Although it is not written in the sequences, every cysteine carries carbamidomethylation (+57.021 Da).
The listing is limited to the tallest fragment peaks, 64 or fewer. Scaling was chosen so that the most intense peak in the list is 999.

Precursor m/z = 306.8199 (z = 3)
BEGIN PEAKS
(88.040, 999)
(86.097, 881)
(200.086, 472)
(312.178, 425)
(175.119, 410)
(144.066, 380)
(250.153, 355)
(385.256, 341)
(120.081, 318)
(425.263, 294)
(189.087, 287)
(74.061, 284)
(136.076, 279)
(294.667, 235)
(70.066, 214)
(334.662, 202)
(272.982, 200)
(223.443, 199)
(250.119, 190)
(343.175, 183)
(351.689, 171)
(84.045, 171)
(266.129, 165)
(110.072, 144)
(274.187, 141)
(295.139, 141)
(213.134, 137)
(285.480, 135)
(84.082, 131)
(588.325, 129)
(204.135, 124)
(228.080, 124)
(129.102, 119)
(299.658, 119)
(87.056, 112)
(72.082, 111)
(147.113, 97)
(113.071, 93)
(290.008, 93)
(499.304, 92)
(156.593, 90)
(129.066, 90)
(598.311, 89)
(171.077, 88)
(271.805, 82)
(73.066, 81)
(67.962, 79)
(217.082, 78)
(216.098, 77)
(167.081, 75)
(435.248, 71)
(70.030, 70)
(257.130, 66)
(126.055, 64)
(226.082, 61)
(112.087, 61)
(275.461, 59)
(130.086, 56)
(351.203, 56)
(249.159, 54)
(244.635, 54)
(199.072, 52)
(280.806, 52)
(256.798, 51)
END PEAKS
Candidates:
1) DTNYLHR, 0.98
Molecular formula: C39H59N13O13
Calculated monoisotopic mass: 917.4355 Da
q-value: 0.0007
Protein: Protein phosphatase PP2A regulatory subunit A (WBGene00107004, A0A2A6B4H6)
Residues the ladder does not order: D1-T2
Marked peaks: 74.061 Imm-T; 86.097 Imm-L/I; 87.056 Imm-N; 88.040 a1+; 110.072 Imm-H; 112.087 Imm-R-NH3; 136.076 Imm-Y; 156.593 y2++; 175.119 y1+; 189.087 a2+; 199.072 b2-H2O+; 213.134 y3++; 216.098 TN internal; 217.082 b2+; 294.667 y4++; 312.178 y2+; 343.175 y5-NH3++; 351.689 y5++; 425.263 y3+; 588.325 y4+

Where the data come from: The study covers Caenorhabditis briggsae and Pristionchus pacificus. Conditions of this sample: material: whole animals (gravid adults); genotype: wild type; treatment: IgG control (rabbit IgG); time: adult; extract: immunoprecipitation. Digestion: trypsin. The instrument in this experiment was Q Exactive Plus; ions were fragmented by HCD.